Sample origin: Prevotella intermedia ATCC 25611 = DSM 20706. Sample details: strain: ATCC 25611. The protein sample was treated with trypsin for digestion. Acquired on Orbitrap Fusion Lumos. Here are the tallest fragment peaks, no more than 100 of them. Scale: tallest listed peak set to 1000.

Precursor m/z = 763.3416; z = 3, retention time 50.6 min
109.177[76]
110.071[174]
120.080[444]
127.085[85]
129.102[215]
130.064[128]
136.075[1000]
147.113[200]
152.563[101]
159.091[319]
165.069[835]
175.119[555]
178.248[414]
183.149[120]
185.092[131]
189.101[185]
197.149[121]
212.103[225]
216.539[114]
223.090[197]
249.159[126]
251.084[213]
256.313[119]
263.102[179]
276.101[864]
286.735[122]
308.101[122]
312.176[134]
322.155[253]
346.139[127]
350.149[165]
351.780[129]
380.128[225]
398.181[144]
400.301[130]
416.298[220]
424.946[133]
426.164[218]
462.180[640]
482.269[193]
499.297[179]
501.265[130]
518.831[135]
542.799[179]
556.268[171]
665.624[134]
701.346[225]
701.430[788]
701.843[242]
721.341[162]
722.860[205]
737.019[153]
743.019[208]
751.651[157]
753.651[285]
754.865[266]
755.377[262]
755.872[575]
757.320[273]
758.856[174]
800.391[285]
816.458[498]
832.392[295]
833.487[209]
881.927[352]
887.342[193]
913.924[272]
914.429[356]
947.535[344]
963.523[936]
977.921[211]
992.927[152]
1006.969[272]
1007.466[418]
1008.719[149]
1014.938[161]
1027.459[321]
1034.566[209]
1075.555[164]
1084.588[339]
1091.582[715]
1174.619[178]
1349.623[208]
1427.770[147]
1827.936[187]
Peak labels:
y(1) +K	147.113
y(3) +RL	416.298
y(6) +GLD	701.430
y(7) +D	816.458
y(8) +F	963.523
y(8) 2+	482.269
y(9) +A	1034.566
y(10) +G	1091.582
y(12) 2+ +YM[+15.9949]	701.346
y(13) 2+ +D	758.856
y(14) 2+ +F	832.392
y(15) 2+ +Y	913.924
y(16) 2+ +W	1006.969
b(2) +M[+15.9949]Q	276.101
b(3) +W	462.180
b(6) +YFD	887.342
y(1)-H2O	129.102
y(11)-CH4SO	1174.619
y(14)-CH4SO 2+	800.391
y(15)-CH4SO 2+	881.927
b(2)-CH4SO	212.103
b(3)-CH4SO	398.181
internal YFD	426.164
Imm-F	120.080
Imm-Y	136.075
Imm-W	159.091
y(12) 2+ 13C	701.843
y(15) 2+ 13C	914.429
y(16) 2+ 13C	1007.466
Top hit: M[+15.9949]QWYFDYM[+15.9949]GAFDGLDRLK
Chance of being right: 0.99
Molecular formula: C105H146N24O30S2; Calculated monoisotopic mass: 2287.0078 Da; Precursor error: -2.1 ppm; Explained intensity: 49%; Bonds covered: 12 of 17; Neutral mass: 2287.003 Da; Order taken from the database: M1-Q2, Y7-M8, G13-D15, R16-L17